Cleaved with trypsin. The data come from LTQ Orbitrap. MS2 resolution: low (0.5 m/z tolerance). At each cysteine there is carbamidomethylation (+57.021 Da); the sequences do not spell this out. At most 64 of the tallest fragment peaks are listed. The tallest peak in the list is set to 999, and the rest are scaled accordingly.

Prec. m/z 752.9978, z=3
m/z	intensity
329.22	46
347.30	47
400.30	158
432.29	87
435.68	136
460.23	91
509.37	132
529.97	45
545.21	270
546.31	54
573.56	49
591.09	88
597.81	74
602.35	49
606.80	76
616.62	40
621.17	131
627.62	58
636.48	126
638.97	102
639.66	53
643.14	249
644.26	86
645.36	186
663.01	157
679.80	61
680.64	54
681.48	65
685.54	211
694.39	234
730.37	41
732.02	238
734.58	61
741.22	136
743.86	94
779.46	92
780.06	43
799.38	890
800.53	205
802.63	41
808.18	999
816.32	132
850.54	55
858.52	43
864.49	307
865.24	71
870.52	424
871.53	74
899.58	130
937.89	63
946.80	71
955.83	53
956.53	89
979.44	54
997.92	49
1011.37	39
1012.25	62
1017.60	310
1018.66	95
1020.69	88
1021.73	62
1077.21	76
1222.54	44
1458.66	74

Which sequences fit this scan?
TNS[Phospho]FIGTM[Oxidation]EYM[Oxidation]APEIIEAK
Assignment confidence: very likely
Not ruled out: T[Phospho]NSFIGTM[Oxidation]EYM[Oxidation]APEIIEAK - long shot
Positional isomers that this scan does not fully resolve.

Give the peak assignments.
{"329.22": "y3-H2O", "347.30": "y3", "400.30": "y7++", "432.29": "b4-H3PO4", "435.68": "y8++", "460.23": "y4", "509.37": "y9++", "545.21": "b5-H3PO4", "546.31": "b5-H3PO4 isotope", "591.09": "y10++", "602.35": "b6-H3PO4", "621.17": "b10++", "643.14": "b5", "644.26": "b5 isotope", "645.36": "b11-H3PO4++", "694.39": "b11++", "779.46": "y13++", "799.38": "y7", "800.53": "y7 isotope", "808.18": "y14++", "864.49": "y15++", "870.52": "y8", "871.53": "y8 isotope", "899.58": "b15++", "937.89": "y16++", "955.83": "b16++", "979.44": "b9-H3PO4", "1011.37": "b17-H2O++", "1017.60": "y9", "1018.66": "y9 isotope", "1020.69": "b17++", "1077.21": "b9", "1458.66": "b12"}